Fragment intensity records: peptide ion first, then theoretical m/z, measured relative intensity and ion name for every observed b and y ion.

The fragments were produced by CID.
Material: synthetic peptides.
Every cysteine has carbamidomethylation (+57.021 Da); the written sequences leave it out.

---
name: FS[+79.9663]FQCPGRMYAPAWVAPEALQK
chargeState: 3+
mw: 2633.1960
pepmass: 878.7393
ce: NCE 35
mz_values: [315.074,459.293,521.290,530.707,588.335,590.201,596.227,605.335,640.854,677.759,685.388,713.278,722.385,750.232,756.425,761.804,787.905,797.323,847.284,855.493,865.956,890.362,894.467,904.306,939.896,942.993,975.415,1023.008,1023.941,1041.573,1060.407,1087.038,1088.463,1112.610,1123.981,1160.572,1180.523,1191.448,1209.663,1244.552,1280.700,1354.511,1425.548,1593.638]
intensity_values: [10,60,40,10,20,40,40,509,180,50,819,140,20,50,999,50,30,230,460,539,20,30,20,20,330,380,310,100,70,350,20,30,50,70,40,40,50,20,430,30,70,50,230,10]
label: ["b2","y4","y9^2+","b8^2+","y5","b4","b9^2+","y11^2+","y12^2+","b10^2+","y6","b11^2+","y13^2+","b5","y7","b12^2+","y14^2+","b13^2+","b6","y8","y15^2+","b14^2+","y16^2+","b7","b15^2+","y17^2+","b16^2+","y18^2+","b17^2+","y9","b8","y19^2+","b18^2+","y10","b19^2+","y20^2+","b20^2+","b9","y11","b21^2+","y12","b10","b11","b13"]

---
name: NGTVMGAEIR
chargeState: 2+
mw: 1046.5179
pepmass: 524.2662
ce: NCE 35
mz_values: [172.072,175.119,273.119,288.203,372.188,417.246,438.734,467.245,488.283,503.228,545.304,560.250,631.287,676.345,760.329,775.413,873.413,876.461]
intensity_values: [41,102,184,184,143,143,20,102,102,204,612,20,41,999,61,714,82,82]
label: ["b2","y1","b3","y2","b4","y3","y8^2+","y9^2+","y4","b5","y5","b6","b7","y6","b8","y7","b9","y8"]

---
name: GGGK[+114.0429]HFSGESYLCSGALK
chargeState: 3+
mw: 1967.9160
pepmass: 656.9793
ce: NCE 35
mz_values: [260.197,318.163,331.234,374.705,388.255,393.188,414.210,421.699,456.236,475.287,486.220,499.752,529.736,551.268,564.274,592.784,611.268,635.318,636.300,667.810,698.337,709.835,748.402,778.364,785.369,791.341,819.852,842.390,855.370,899.433,911.466,927.944,956.455,971.433,998.498,1058.465,1184.562,1221.528]
intensity_values: [30,20,20,100,70,40,30,30,120,180,280,50,230,80,30,60,519,819,370,170,80,50,999,60,80,100,20,70,160,30,390,30,20,130,190,50,20,30]
label: ["y2","y6^2+","y3","y7^2+","y4","b7^2+","b4","b8^2+","y8^2+","y5","b9^2+","y9^2+","b10^2+","b5","y10^2+","y11^2+","b11^2+","y6","y12^2+","b12^2+","b6","y13^2+","y7","y14^2+","b7","b14^2+","b15^2+","b8","b16^2+","y15^2+","y8","y16^2+","y17^2+","b9","y9","b10","y11","b11"]